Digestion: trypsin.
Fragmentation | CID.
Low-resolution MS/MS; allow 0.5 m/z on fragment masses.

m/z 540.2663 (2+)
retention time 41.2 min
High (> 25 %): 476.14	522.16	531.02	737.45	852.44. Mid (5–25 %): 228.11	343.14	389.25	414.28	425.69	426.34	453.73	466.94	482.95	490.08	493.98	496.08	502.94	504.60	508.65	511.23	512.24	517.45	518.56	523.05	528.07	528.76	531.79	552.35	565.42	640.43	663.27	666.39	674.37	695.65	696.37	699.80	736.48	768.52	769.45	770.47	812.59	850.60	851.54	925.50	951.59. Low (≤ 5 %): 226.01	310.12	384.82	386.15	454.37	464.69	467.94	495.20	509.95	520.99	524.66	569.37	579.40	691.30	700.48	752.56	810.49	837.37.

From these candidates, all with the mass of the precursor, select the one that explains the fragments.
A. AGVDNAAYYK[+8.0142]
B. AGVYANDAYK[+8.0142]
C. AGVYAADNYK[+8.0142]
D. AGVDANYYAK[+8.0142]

Answer: D, AGVDANYYAK[+8.0142]. Count of matched b and y ions: 11 for A, 10 for B, 8 for C and 16 for D.

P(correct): 99%
Peak assignments: parent-H2O^2 531.02 | y7 852.44 | y8^2 476.14 | y6 737.45 | y5 666.39 | b6-NH3 511.23 | b4 343.14 | y8 951.59 | y4 552.35 | y3 389.25 | b3 228.11 | b7-NH3 674.37 | b5 414.28 | b9 925.50 | b8-NH3 837.37 | b7 691.30